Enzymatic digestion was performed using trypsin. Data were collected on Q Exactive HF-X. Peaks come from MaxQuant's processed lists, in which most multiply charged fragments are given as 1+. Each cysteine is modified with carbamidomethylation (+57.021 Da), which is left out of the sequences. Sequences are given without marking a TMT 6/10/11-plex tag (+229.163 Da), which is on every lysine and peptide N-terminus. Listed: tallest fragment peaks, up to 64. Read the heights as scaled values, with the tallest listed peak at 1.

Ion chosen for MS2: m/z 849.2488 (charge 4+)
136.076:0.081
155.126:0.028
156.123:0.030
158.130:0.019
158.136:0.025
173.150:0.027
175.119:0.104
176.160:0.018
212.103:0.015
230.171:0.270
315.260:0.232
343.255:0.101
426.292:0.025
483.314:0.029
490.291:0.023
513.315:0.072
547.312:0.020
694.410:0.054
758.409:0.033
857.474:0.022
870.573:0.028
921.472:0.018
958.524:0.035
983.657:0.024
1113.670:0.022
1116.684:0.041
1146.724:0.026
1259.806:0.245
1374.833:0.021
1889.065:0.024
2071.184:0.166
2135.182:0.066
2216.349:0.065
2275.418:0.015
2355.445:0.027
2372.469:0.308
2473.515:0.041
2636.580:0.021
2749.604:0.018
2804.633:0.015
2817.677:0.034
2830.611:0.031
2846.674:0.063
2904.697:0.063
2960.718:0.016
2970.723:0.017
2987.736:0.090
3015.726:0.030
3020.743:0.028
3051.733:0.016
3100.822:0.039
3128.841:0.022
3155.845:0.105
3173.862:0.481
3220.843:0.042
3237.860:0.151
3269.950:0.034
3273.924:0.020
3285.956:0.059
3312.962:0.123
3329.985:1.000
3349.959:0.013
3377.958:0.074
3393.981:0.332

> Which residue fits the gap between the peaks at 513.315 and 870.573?
The step is 357.258; lysine (K) with a TMT 6/10/11-plex tag has residue mass 357.258 and matches it.

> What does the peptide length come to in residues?
It contains 21 residues.

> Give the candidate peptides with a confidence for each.
IM[Oxidation]GPNYTPGKKEDLYLKPIQR
Assignment confidence: 99%

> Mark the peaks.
{"Imm-Y": 136.076, "y1+": 175.119, "intact tag": 230.171, "a1+": 315.260, "b1+": 343.255, "b2-CH4SO+": 426.292, "b3-CH4SO+": 483.314, "b2+": 490.291, "y4+": 513.315, "b3+": 547.312, "b5-CH4SO+": 694.410, "b5+": 758.409, "b6-CH4SO+": 857.474, "y5+": 870.573, "b6+": 921.472, "b7-CH4SO+": 958.524, "y6+": 983.657, "int. PGKKED": 1113.670, "y7+": 1146.724, "y8+": 1259.806, "y9+": 1374.833, "b13-CH4SO+": 2071.184, "b13+": 2135.182, "y13+": 2275.418, "y14-NH3+": 2355.445, "y14+": 2372.469, "y15+": 2473.515, "y16+": 2636.580, "b17-CH4SO+": 2817.677, "y19+": 2904.697, "b18-H2O+": 2960.718, "y20-CH4SO+": 2987.736, "y20+": 3051.733, "prec+": 3393.981}